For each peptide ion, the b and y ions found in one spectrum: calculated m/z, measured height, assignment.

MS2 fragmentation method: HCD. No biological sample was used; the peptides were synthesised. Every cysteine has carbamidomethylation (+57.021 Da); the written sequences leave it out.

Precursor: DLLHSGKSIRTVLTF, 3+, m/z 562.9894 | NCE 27
Peak: 166.086, Intensity: 81 y1
Peak: 229.118, Intensity: 8 b2
Peak: 267.134, Intensity: 39 y2
Peak: 342.202, Intensity: 2 b3
Peak: 376.208, Intensity: 1 b7++
Peak: 380.218, Intensity: 1 y3
Peak: 419.725, Intensity: 1 b8++
Peak: 479.261, Intensity: 5 b4
Peak: 554.317, Intensity: 2 b10++
Peak: 561.338, Intensity: 1 y10++
Peak: 566.293, Intensity: 3 b5
Peak: 604.841, Intensity: 5 b11++
Peak: 604.854, Intensity: 5 y11++
Peak: 623.315, Intensity: 1 b6
Peak: 654.375, Intensity: 26 b12++
Peak: 673.383, Intensity: 10 y12++
Peak: 710.917, Intensity: 100 b13++
Peak: 729.925, Intensity: 11 y13++
Peak: 751.410, Intensity: 2 b7
Peak: 761.441, Intensity: 98 b14++
Peak: 838.442, Intensity: 1 b8
Peak: 849.519, Intensity: 1 y7
Peak: 936.551, Intensity: 1 y8

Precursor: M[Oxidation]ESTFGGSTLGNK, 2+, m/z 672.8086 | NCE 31
Peak: 147.113, Intensity: 11 y1
Peak: 261.156, Intensity: 4 y2
Peak: 277.085, Intensity: 50 b2
Peak: 318.177, Intensity: 16 y3
Peak: 364.117, Intensity: 10 b3
Peak: 431.261, Intensity: 16 y4
Peak: 465.165, Intensity: 6 b4
Peak: 532.309, Intensity: 5 y5
Peak: 676.362, Intensity: 26 y7
Peak: 733.384, Intensity: 100 y8
Peak: 880.452, Intensity: 35 y9
Peak: 981.500, Intensity: 27 y10
Peak: 1068.532, Intensity: 42 y11

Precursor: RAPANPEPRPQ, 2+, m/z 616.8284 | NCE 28
Peak: 147.076, Intensity: 2 y1
Peak: 228.146, Intensity: 5 b2
Peak: 244.129, Intensity: 14 y2
Peak: 495.267, Intensity: 27 b9++
Peak: 497.283, Intensity: 100 y4
Peak: 503.259, Intensity: 2 y9++
Peak: 510.278, Intensity: 5 b5
Peak: 543.794, Intensity: 2 b10++
Peak: 723.378, Intensity: 6 y6
Peak: 736.374, Intensity: 94 b7
Peak: 1005.511, Intensity: 9 y9
Peak: 1076.548, Intensity: 7 y10

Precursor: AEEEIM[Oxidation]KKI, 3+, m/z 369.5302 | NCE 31
Peak: 132.102, Intensity: 40 y1
Peak: 201.087, Intensity: 66 b2
Peak: 260.197, Intensity: 100 y2
Peak: 268.167, Intensity: 6 y4++
Peak: 324.709, Intensity: 19 y5++
Peak: 330.130, Intensity: 8 b3
Peak: 388.292, Intensity: 65 y3
Peak: 389.231, Intensity: 20 y6++
Peak: 453.752, Intensity: 16 y7++
Peak: 459.172, Intensity: 6 b4
Peak: 518.273, Intensity: 9 y8++
Peak: 535.327, Intensity: 78 y4
Peak: 648.411, Intensity: 37 y5
Peak: 777.454, Intensity: 22 y6
Peak: 906.496, Intensity: 4 y7

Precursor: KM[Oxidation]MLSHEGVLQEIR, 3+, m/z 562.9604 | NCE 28
Peak: 175.119, Intensity: 15 y1
Peak: 273.156, Intensity: 1 y4++
Peak: 276.138, Intensity: 5 b2
Peak: 288.203, Intensity: 55 y2
Peak: 329.698, Intensity: 7 y5++
Peak: 372.680, Intensity: 51 b6++
Peak: 407.178, Intensity: 2 b3
Peak: 417.246, Intensity: 17 y3
Peak: 437.202, Intensity: 70 b7++
Peak: 465.712, Intensity: 55 b8++
Peak: 472.264, Intensity: 5 y8++
Peak: 515.246, Intensity: 62 b9++
Peak: 520.262, Intensity: 8 b4
Peak: 540.793, Intensity: 21 y9++
Peak: 545.304, Intensity: 66 y4
Peak: 571.788, Intensity: 26 b10++
Peak: 584.309, Intensity: 14 y10++
Peak: 607.294, Intensity: 16 b5
Peak: 635.818, Intensity: 12 b11++
Peak: 640.852, Intensity: 11 y11++
Peak: 658.388, Intensity: 89 y5
Peak: 700.339, Intensity: 30 b12++
Peak: 706.372, Intensity: 42 y12++
Peak: 744.353, Intensity: 16 b6
Peak: 756.881, Intensity: 4 b13++
Peak: 757.457, Intensity: 18 y6
Peak: 779.889, Intensity: 66 y13++
Peak: 814.478, Intensity: 100 y7
Peak: 873.396, Intensity: 3 b7
Peak: 930.417, Intensity: 2 b8
Peak: 943.521, Intensity: 44 y8
Peak: 1029.486, Intensity: 4 b9
Peak: 1080.580, Intensity: 3 y9
Peak: 1142.570, Intensity: 2 b10
Peak: 1167.612, Intensity: 4 y10

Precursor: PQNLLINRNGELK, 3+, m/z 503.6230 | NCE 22
Peak: 147.113, Intensity: 14 y1
Peak: 226.119, Intensity: 30 b2
Peak: 260.197, Intensity: 49 y2
Peak: 340.162, Intensity: 3 b3
Peak: 453.246, Intensity: 3 b4
Peak: 528.812, Intensity: 8 y9++
Peak: 585.354, Intensity: 12 y10++
Peak: 625.336, Intensity: 82 b11++
Peak: 642.375, Intensity: 100 y11++
Peak: 681.878, Intensity: 12 b12++
Peak: 706.404, Intensity: 54 y12++

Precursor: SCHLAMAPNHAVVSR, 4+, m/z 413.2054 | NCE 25
Peak: 175.119, Intensity: 8 y1
Peak: 262.151, Intensity: 5 y2
Peak: 285.129, Intensity: 10 b5++
Peak: 293.831, Intensity: 6 y8+++
Peak: 334.696, Intensity: 23 y6++
Peak: 361.219, Intensity: 12 y3
Peak: 385.129, Intensity: 17 b3
Peak: 391.717, Intensity: 4 y7++
Peak: 440.243, Intensity: 100 y8++
Peak: 460.288, Intensity: 22 y4
Peak: 468.251, Intensity: 4 y13+++
Peak: 475.762, Intensity: 30 y9++
Peak: 498.213, Intensity: 13 b4
Peak: 531.325, Intensity: 29 y5
Peak: 541.282, Intensity: 14 y10++
Peak: 569.250, Intensity: 27 b5
Peak: 633.343, Intensity: 5 y12++
Peak: 668.384, Intensity: 15 y6
Peak: 700.291, Intensity: 16 b6
Peak: 782.427, Intensity: 5 y7
Peak: 879.480, Intensity: 5 y8

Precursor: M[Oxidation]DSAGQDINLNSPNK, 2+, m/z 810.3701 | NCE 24
Peak: 147.113, Intensity: 6 y1
Peak: 261.156, Intensity: 5 y2
Peak: 263.070, Intensity: 78 b2
Peak: 350.102, Intensity: 40 b3
Peak: 358.208, Intensity: 63 y3
Peak: 421.139, Intensity: 26 b4
Peak: 445.241, Intensity: 52 y4
Peak: 478.160, Intensity: 12 b5
Peak: 559.283, Intensity: 42 y5
Peak: 571.794, Intensity: 2 y10++
Peak: 600.304, Intensity: 4 y11++
Peak: 606.219, Intensity: 24 b6
Peak: 635.823, Intensity: 4 y12++
Peak: 672.367, Intensity: 26 y6
Peak: 679.339, Intensity: 14 y13++
Peak: 721.246, Intensity: 22 b7
Peak: 786.410, Intensity: 84 y7
Peak: 834.330, Intensity: 20 b8
Peak: 899.495, Intensity: 34 y8
Peak: 948.373, Intensity: 10 b9
Peak: 1014.521, Intensity: 72 y9
Peak: 1061.457, Intensity: 14 b10
Peak: 1142.580, Intensity: 24 y10
Peak: 1175.500, Intensity: 12 b11
Peak: 1199.601, Intensity: 100 y11
Peak: 1262.532, Intensity: 14 b12
Peak: 1270.639, Intensity: 46 y12
Peak: 1357.671, Intensity: 28 y13
Peak: 1472.698, Intensity: 4 y14

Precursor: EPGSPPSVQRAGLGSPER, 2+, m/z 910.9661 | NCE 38
Peak: 175.119, Intensity: 30 y1
Peak: 227.103, Intensity: 4 b2
Peak: 401.214, Intensity: 7 y3
Peak: 488.246, Intensity: 1 y4
Peak: 545.268, Intensity: 6 y5
Peak: 585.323, Intensity: 2 y11++
Peak: 638.836, Intensity: 1 b13++
Peak: 715.373, Intensity: 8 y7
Peak: 725.892, Intensity: 25 y14++
Peak: 769.408, Intensity: 7 y15++
Peak: 786.410, Intensity: 11 y8
Peak: 797.918, Intensity: 7 y16++
Peak: 846.445, Intensity: 100 y17++
Peak: 1035.522, Intensity: 2 b10
Peak: 1276.664, Intensity: 2 b13
Peak: 1517.771, Intensity: 2 b16
Peak: 1646.813, Intensity: 2 b17

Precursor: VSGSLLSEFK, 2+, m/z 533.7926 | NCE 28
Peak: 147.113, Intensity: 22 y1
Peak: 187.108, Intensity: 59 b2
Peak: 294.181, Intensity: 14 y2
Peak: 331.161, Intensity: 7 b4
Peak: 423.224, Intensity: 6 y3
Peak: 484.258, Intensity: 6 y9++
Peak: 510.256, Intensity: 30 y4
Peak: 557.329, Intensity: 6 b6
Peak: 623.340, Intensity: 34 y5
Peak: 823.456, Intensity: 14 y7
Peak: 880.477, Intensity: 99 y8
Peak: 967.509, Intensity: 100 y9

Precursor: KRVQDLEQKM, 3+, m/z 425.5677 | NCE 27
Peak: 150.058, Intensity: 100 y1
Peak: 256.669, Intensity: 8 b4++
Peak: 268.131, Intensity: 5 y4++
Peak: 278.153, Intensity: 57 y2
Peak: 314.182, Intensity: 68 b5++
Peak: 324.673, Intensity: 8 y5++
Peak: 370.724, Intensity: 22 b6++
Peak: 384.272, Intensity: 8 b3
Peak: 406.212, Intensity: 31 y3
Peak: 435.246, Intensity: 66 b7++
Peak: 499.275, Intensity: 51 b8++
Peak: 512.330, Intensity: 19 b4
Peak: 535.254, Intensity: 58 y4
Peak: 563.322, Intensity: 42 b9++
Peak: 573.800, Intensity: 23 y9++
Peak: 627.357, Intensity: 53 b5
Peak: 648.339, Intensity: 39 y5
Peak: 740.441, Intensity: 20 b6
Peak: 763.365, Intensity: 22 y6
Peak: 869.484, Intensity: 54 b7
Peak: 997.543, Intensity: 39 b8

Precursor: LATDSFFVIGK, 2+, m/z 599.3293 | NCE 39
Peak: 147.113, Intensity: 80 y1
Peak: 185.128, Intensity: 99 b2
Peak: 204.134, Intensity: 100 y2
Peak: 282.181, Intensity: 13 y5++
Peak: 317.218, Intensity: 80 y3
Peak: 416.287, Intensity: 39 y4
Peak: 563.355, Intensity: 32 y5
Peak: 710.424, Intensity: 15 y6
Peak: 797.456, Intensity: 27 y7
Peak: 912.483, Intensity: 14 y8
Peak: 1013.530, Intensity: 18 y9
Peak: 1084.567, Intensity: 14 y10

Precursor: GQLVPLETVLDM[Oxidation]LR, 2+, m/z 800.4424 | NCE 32
Peak: 175.119, Intensity: 2 y1
Peak: 186.087, Intensity: 78 b2
Peak: 288.203, Intensity: 1 y2
Peak: 299.171, Intensity: 100 b3
Peak: 398.240, Intensity: 10 b4
Peak: 435.238, Intensity: 6 y3
Peak: 550.265, Intensity: 4 y4
Peak: 601.826, Intensity: 15 y10++
Peak: 651.360, Intensity: 2 y11++
Peak: 663.349, Intensity: 7 y5
Peak: 762.418, Intensity: 4 y6
Peak: 838.467, Intensity: 4 b8
Peak: 863.466, Intensity: 10 y7
Peak: 992.508, Intensity: 11 y8
Peak: 1105.592, Intensity: 5 y9
Peak: 1202.645, Intensity: 94 y10
Peak: 1301.713, Intensity: 5 y11
Peak: 1414.797, Intensity: 2 y12

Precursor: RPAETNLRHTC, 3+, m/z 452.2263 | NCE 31
Peak: 179.048, Intensity: 100 y1
Peak: 280.096, Intensity: 44 y2
Peak: 325.198, Intensity: 24 b3
Peak: 454.241, Intensity: 34 b4
Peak: 469.762, Intensity: 80 b8++
Peak: 538.291, Intensity: 94 b9++
Peak: 573.256, Intensity: 29 y4
Peak: 588.815, Intensity: 25 b10++
Peak: 669.331, Intensity: 36 b6